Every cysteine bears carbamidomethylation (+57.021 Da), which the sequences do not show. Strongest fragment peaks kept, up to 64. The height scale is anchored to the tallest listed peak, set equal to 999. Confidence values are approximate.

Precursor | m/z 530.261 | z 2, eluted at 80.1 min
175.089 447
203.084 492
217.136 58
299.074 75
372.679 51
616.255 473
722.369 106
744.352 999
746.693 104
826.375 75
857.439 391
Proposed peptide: AMLPVYESK, carrying a sodium ion in place of a proton (+21.982 Da) at an undetermined site
Certainty: 40%
Observed mass: 1058.507 Da
Assigned peaks:
a2: 175.089
b2: 203.084
y6(2+): 372.679
y6: 744.352
b7: 826.375
y7: 857.439

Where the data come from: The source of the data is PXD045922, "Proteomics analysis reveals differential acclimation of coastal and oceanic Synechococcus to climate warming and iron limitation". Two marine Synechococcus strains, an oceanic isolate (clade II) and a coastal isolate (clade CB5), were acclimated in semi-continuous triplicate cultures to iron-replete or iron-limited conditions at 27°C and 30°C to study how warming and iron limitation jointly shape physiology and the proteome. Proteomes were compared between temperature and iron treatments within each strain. Recorded for this sample: organism: Synechococcus sp; material: cells; medium: Aquil synthetic seawater. Enzyme used for proteolysis: trypsin. Source instrument: Q Exactive.